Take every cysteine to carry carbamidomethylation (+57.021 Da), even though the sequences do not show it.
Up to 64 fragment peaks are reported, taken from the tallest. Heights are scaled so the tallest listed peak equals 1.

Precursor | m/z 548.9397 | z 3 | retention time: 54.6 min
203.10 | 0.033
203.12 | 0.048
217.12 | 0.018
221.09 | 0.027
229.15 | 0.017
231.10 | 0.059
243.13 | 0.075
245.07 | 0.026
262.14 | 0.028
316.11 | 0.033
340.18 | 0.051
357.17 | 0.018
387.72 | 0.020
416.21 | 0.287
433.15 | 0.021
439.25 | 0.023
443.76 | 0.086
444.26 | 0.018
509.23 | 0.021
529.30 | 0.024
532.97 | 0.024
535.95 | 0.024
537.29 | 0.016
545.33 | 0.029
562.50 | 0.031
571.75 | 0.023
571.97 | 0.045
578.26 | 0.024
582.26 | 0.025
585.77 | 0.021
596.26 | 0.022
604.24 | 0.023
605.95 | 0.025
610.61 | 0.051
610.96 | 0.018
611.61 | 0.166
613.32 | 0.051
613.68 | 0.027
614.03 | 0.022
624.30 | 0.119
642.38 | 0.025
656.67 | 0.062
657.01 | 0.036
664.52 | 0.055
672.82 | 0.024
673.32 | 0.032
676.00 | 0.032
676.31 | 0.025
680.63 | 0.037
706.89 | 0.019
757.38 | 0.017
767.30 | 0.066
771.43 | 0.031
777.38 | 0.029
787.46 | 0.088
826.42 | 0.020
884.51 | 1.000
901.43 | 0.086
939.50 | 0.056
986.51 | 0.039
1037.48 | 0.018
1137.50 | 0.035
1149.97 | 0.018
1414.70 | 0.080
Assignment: MVDEAIVGNHGDIFK
Confidence: good
Mods: none; Chemical formula: C72H113N19O23S; Mass error: -0.3 ppm; Explained intensity: 4%; Backbone bonds with an ion: 4 of 14; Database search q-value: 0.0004; Order not fixed by the main ion series: D3-I6, V7-I13, F14-K15
Ions assigned: 676.31 is b13(2+) | 757.38 is y14(2+) | 986.51 is y9 | 1414.70 is y13

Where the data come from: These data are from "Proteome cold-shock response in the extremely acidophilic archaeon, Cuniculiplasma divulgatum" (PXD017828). Organism of origin: Cuniculiplasma divulgatum. Sample conditions: strain: S5 (JCM 30642T); material: cells; medium: modified DSMZ medium 88. The proteins were cleaved with trypsin.